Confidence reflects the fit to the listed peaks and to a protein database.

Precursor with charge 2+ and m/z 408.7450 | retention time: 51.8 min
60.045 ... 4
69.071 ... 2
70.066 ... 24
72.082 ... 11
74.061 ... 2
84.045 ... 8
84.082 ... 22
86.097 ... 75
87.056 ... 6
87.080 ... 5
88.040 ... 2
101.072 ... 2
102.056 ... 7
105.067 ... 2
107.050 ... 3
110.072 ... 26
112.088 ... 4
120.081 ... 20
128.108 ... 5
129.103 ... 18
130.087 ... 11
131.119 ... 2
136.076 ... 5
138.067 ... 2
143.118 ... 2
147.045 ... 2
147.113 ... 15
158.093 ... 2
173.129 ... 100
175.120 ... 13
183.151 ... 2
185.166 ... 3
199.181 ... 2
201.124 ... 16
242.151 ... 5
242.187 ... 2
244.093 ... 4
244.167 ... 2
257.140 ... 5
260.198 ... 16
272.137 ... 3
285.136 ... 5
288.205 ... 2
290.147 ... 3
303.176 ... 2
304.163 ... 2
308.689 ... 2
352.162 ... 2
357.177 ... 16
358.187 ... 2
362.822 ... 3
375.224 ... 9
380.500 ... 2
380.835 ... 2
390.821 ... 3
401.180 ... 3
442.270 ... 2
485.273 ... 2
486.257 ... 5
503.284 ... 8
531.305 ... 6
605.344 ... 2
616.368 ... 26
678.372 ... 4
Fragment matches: y1 +K at 147.113 | y2 +L at 260.198 | y3 +D at 375.224 | y4 +Q at 503.284 | y5 +I at 616.368 | y5++ at 308.689 | b2 +SI at 201.124 | b4 +IQ at 442.270 | y1-H2O at 129.103 | y1-NH3 at 130.087 | y2-H2O at 242.187 | y4-H2O at 485.273 | y4-NH3 at 486.257 | a1 at 60.045 | a2 at 173.129 | IQ internal at 242.151 | QD internal at 244.093 | IQD internal at 357.177 | immonium Q-NH3 at 84.045 | immonium K-NH3 at 84.082 | immonium L/I at 86.097 | immonium D at 88.040 | immonium Q at 101.072
Call: SIIQDLK
Confidence: 98%
Formula: C36H65N9O12; Calculated monoisotopic mass: 815.4753 Da; Precursor error: +0.2 ppm; Matched intensity: 65%; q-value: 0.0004; Residues whose order the peaks leave open: S1-I2

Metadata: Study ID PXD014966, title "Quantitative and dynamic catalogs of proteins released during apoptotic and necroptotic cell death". Organism: Homo sapiens. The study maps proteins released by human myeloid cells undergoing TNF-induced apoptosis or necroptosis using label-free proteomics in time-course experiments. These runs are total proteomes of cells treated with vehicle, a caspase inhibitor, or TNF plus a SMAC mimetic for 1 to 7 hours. The sample: time: 7 h; method: label-free. Cleavage enzyme: trypsin. MS2 fragmentation method: HCD.